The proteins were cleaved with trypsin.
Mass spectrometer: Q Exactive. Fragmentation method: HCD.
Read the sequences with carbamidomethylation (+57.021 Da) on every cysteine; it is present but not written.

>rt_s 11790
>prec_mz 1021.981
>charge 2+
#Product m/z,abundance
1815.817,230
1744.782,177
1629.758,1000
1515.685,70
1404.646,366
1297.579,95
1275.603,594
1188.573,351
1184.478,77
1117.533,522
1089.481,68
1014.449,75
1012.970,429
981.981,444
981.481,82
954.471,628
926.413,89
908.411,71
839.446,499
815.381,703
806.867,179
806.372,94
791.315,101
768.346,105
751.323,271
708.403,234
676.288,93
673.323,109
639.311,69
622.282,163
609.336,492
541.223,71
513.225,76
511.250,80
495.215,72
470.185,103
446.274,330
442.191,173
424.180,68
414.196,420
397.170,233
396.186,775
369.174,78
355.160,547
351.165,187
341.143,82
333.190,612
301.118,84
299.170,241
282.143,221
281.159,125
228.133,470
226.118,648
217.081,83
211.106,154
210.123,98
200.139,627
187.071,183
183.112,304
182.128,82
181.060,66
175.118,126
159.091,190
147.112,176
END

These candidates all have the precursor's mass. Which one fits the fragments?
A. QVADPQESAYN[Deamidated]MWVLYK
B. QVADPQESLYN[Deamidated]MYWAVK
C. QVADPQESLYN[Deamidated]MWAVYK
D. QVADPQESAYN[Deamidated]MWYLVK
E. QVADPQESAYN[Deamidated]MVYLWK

E, peptide QVADPQESAYN[Deamidated]MVYLWK.

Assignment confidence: 0.99
Matched peaks:
y(1) 147.112
immonium W 159.091
internal-AD 187.071
a(2) 200.139
b(2)-H2O 210.123
b(2)-NH3 211.106
internal-ES 217.081
internal-PQ 226.118
b(2) 228.133
b(3)-H2O 281.159
b(3)-NH3 282.143
b(3) 299.170
y(2) 333.190
internal-DPQ 341.143
internal-PQE 355.160
b(4)-H2O 396.186
b(4)-NH3 397.170
b(4) 414.196
internal-PQES 442.191
y(3) 446.274
internal-DPQE 470.185
b(5) 511.250
internal-PQESA 513.225
y(4) 609.336
b(6)-NH3 622.282
b(6) 639.311
internal-PQESAY 676.288
y(5) 708.403
b(7)-NH3 751.323
b(7) 768.346
y(13)-H2O++ 806.372
y(13)-NH3++ 806.867
y(13)++ 815.381
y(6) 839.446
y(15)++ 908.411
b(9) 926.413
y(7) 954.471
parent-H2O++ 1012.970
b(10) 1089.481
y(8) 1117.533
y(9) 1188.573
y(10) 1275.603
y(11) 1404.646
y(12)-NH3 1515.685
y(13) 1629.758
y(14) 1744.782
y(15) 1815.817